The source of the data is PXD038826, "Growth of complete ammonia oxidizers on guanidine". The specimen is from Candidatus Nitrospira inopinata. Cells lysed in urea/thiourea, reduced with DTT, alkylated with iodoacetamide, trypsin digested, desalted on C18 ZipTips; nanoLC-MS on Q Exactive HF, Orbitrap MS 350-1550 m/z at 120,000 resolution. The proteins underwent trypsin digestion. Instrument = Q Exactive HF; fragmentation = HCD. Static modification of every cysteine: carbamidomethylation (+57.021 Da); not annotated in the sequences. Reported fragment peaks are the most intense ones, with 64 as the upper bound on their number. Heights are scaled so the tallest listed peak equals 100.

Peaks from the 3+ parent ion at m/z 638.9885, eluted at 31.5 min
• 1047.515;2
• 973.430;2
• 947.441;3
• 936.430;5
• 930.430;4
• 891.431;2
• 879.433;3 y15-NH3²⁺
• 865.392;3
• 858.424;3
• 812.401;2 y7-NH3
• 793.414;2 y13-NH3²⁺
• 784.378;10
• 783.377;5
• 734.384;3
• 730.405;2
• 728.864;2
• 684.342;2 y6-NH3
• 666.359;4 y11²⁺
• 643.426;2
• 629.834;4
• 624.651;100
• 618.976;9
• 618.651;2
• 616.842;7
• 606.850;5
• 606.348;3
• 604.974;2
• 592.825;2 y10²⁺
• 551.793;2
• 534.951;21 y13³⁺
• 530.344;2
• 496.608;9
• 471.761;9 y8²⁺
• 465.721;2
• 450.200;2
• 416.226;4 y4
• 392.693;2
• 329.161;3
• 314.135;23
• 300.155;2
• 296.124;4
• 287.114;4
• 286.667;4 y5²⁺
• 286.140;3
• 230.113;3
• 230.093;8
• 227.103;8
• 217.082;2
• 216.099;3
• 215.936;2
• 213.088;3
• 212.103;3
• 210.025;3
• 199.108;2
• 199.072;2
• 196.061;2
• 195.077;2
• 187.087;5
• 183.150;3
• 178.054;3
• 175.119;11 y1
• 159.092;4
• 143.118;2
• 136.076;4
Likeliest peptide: [+43.0058]-PGDDRFIEIQERPGSR
Match probability: 40%